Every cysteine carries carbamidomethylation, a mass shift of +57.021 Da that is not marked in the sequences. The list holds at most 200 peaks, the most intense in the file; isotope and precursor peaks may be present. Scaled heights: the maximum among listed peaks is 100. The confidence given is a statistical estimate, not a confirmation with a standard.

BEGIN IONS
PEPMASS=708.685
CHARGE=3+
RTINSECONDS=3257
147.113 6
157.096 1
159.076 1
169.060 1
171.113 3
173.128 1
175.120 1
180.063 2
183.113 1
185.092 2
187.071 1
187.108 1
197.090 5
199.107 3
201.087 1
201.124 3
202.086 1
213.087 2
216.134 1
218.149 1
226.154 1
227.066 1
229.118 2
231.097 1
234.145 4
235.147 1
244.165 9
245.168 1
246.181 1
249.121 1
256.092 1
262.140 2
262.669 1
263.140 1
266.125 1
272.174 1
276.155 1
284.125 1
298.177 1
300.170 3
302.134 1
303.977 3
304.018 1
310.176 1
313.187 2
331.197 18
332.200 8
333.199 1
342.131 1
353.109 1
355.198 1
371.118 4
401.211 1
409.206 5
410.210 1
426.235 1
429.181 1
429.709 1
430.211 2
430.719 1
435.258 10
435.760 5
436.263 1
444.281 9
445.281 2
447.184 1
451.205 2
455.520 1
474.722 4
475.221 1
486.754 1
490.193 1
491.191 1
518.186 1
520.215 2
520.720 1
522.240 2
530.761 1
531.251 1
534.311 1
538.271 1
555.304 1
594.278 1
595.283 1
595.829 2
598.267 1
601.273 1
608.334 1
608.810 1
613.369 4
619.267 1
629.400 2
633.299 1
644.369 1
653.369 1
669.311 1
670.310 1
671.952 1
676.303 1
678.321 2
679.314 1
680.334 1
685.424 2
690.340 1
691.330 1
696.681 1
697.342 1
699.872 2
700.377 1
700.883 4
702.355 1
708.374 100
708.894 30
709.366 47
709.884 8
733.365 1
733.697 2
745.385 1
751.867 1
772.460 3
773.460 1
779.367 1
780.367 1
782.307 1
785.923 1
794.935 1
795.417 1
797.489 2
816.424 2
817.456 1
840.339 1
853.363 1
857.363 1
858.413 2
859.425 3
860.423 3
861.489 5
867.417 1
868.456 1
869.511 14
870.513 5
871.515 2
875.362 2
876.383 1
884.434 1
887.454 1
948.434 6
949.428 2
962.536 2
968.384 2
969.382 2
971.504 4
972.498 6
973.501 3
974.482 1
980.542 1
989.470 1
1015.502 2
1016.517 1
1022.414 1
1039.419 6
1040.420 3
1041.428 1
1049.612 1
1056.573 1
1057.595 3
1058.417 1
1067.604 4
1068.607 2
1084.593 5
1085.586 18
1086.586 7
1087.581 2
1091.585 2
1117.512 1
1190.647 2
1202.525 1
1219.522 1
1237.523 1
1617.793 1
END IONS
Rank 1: EGSDFGQHQAPTPSLQPLSK, probability 0.95
Chemical formula: C92H142N26O32 | Share of listed intensity explained: 20% | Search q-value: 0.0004 | Source protein: DUF4592 domain-containing protein (KIAA1210, A0AAA9TQM0) | Stretches of unproven order: E1-G2, S3-D4, G6-A10, P11-T12, L15-Q16, P17-L18
Identified fragments:
| m/z | ion |
|---|---|
| 869.511 | y8 |
| 435.258 | y8++ |
| 444.281 | y4 |
| 1039.419 | b10-H2O |
| 147.113 | y1 |
| 870.513 | y8 M+1 |
| 435.760 | y8++ M+1 |
| 371.118 | b4-H2O |
| 1067.604 | y10 |
| 234.145 | y2 |
| 772.460 | y7 |
| 1040.420 | b10-H2O M+1 |
| 1068.607 | y10 M+1 |
| 968.384 | b9-H2O |
| 445.281 | y4 M+1 |
| 871.515 | y8 M+2 |
| 685.424 | y6 |
| 969.382 | b9-H2O M+1 |
| 451.205 | int GQHQ |
| 520.215 | b10-H2O++ |
| 169.060 | b2-H2O |
| 187.071 | b2 |
| 534.311 | y10++ |
| 794.935 | y15++ |
| 520.720 | b10-H2O++ M+1 |
| 216.134 | y2-H2O |
| 426.235 | int PSLQ |
| 1237.523 | b12-H2O |
| 868.456 | y16++ |
| 619.267 | b12-H2O++ |
| 989.470 | b19++ |
| 773.460 | y7 M+1 |
| 235.147 | y2 M+1 |
| 436.263 | y8++ M+2 |
| 785.923 | y15-H2O++ |
| 256.092 | b3-H2O |
| 1041.428 | b10-H2O M+2 |
| 518.186 | b5-H2O |
| 298.177 | int PSL |
| 159.076 | a2 |
Looks chimeric with: AETVQAALEEAQR, charge 2, m/z 708.36; its peaks: y1 175.120, b2 201.087, b3 302.134, y6 745.385, y7 816.424, y8 887.454

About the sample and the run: Species of origin: Bos taurus. Recorded for this sample: material: testes parenchyma. Cleaved with trypsin. How were the spectra acquired? On Q Exactive, using HCD.